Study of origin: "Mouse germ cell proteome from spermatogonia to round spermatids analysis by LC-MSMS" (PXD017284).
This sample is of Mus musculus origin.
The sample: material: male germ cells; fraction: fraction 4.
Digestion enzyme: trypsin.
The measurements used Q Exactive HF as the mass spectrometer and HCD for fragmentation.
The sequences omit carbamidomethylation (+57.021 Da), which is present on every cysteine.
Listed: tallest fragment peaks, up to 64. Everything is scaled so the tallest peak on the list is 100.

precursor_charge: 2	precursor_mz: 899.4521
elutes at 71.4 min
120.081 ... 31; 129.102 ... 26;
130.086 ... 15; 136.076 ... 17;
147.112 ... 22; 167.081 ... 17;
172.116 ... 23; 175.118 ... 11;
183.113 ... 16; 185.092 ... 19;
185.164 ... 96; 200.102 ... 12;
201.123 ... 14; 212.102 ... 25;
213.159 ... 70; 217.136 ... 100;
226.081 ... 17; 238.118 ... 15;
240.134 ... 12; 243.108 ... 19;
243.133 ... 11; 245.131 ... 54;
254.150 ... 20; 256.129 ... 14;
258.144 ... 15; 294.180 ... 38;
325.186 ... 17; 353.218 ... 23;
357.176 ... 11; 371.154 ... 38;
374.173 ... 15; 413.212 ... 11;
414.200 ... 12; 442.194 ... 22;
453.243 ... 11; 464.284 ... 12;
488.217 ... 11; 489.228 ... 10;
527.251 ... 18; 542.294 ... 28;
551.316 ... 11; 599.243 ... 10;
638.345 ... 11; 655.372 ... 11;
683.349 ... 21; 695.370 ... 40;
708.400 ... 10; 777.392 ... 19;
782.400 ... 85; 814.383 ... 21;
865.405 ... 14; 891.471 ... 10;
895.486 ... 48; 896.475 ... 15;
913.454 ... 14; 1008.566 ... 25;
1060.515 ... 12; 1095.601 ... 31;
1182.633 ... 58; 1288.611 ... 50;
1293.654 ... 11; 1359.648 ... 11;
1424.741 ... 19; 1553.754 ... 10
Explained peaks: 217.136 a(2) | 782.400 y(8) | 1182.633 y(12) | 245.131 b(2) | 895.486 y(9) | 695.370 y(7) | 294.180 y(2) | 120.081 immonium F | 1095.601 y(11) | 129.102 y(1)-H2O | 1008.566 y(10) | 147.112 y(1) | 243.108 int NQ | 1424.741 y(14) | 777.392 y(15)++ | 183.113 int SL-H2O | 258.144 int LSG | 130.086 y(1)-NH3 | 374.173 b(3) | 201.123 int SL | 464.284 y(4) | 240.134 int LSG-H2O | 551.316 y(5) | 357.176 int LEN | 243.133 int LE | 488.217 b(4) | 1293.654 y(13)-NH3 | 638.345 y(6) | 599.243 b(5)-NH3
Best hit: MLENQSSLLSGSSGIFK [almost certain, 99%]
Modified residues: none | Molecular formula: C77H128N20O27S | Theoretical neutral mass: 1796.8978 Da | Precursor error: -4.6 ppm | Intensity explained: 52% | Cleavages seen: 14 of 16 | Source protein: Monocarboxylate transporter 10 (Slc16a10, Q3U9N9) | Species: Mus musculus | Order taken from the database: M1-L2, G14-I15